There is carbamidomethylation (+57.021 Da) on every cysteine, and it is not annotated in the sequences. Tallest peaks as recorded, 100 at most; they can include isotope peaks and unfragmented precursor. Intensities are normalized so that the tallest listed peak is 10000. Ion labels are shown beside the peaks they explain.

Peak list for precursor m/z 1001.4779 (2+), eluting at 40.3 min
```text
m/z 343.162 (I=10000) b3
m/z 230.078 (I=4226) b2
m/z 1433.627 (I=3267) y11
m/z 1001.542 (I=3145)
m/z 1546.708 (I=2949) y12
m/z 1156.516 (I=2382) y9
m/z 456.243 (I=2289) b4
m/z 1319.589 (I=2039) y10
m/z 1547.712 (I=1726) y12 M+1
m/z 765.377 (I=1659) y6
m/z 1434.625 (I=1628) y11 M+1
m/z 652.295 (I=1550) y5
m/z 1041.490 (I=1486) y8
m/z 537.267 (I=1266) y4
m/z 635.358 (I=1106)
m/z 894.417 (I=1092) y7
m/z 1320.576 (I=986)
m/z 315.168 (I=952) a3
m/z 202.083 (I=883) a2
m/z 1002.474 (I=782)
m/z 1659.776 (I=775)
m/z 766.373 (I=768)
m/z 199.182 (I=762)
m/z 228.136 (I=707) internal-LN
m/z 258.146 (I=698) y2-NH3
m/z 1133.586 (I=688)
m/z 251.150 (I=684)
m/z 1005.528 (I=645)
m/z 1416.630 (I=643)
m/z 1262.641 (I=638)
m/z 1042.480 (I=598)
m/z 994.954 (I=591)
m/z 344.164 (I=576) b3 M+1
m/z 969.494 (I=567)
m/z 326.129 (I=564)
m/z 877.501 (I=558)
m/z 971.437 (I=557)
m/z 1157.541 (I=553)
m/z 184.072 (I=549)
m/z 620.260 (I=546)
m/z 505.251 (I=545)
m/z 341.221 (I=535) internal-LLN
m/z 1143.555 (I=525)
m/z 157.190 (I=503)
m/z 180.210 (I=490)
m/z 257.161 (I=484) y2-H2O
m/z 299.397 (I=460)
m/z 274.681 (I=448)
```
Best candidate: NDLLLNYDFELDDFQK
Est. probability: 99%
Mods: none | Monoisotopic mass: 2000.9367 Da | Share of listed intensity explained: 68% | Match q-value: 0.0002 | Order taken from the database: N1-D2, D13-K16

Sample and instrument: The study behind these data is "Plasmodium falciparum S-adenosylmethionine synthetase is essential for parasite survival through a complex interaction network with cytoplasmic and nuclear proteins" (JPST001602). Experimental condition: organism: Plasmodium falciparum; strain: NF54; extract: streptavidin pull-down of biotinylated proteins; method: nanoLC-MS/MS Orbitrap Exploris 480 DDA positive mode. enzyme=trypsin. Fragmentation was done with HCD.